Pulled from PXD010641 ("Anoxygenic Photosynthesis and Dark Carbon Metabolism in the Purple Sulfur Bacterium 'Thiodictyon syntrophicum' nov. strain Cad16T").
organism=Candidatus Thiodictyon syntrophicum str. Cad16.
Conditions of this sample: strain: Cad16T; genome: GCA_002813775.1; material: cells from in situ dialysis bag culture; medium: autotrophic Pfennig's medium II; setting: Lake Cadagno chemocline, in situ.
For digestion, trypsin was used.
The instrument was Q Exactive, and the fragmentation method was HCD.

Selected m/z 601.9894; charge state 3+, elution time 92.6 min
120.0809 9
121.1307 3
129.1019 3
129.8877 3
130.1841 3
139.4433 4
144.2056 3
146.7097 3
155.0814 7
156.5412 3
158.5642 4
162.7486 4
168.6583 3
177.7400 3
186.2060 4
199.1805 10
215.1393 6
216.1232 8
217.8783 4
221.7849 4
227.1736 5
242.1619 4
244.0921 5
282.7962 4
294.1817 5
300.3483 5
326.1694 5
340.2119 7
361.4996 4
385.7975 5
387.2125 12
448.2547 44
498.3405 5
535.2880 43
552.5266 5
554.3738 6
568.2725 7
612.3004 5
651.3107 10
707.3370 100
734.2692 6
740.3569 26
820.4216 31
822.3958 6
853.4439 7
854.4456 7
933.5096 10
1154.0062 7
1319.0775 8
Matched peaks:
| m/z | ion |
|---|---|
| 294.1817 | y2 |
| 448.2547 | y4 |
| 535.2880 | y5 |
| 707.3370 | y7 |
| 820.4216 | y8 |
| 933.5096 | y9 |
| 244.0921 | b3 |
| 129.1019 | y1-18 |
| 568.2725 | b6-18 |
| 740.3569 | b8-18 |
| 853.4439 | b9-18 |
| 155.0814 | internal-PG |
| 199.1805 | internal-LL-28 |
| 215.1393 | internal-TL |
| 227.1736 | internal-LL |
| 120.0809 | Imm-F |
Possible peptides:
1. AGDQTLATLLLGDSPGFK, probability 0.90
Elemental formula: C80H130N20O27
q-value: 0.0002
Protein: DUF4340 domain-containing protein (THSYN_04140, A0A2K8U3S7)
Measured neutral mass: 1802.946 Da
Order not shown by the fragments: A1-D3, Q4-L9, G12-D13, P15-G16, F17-K18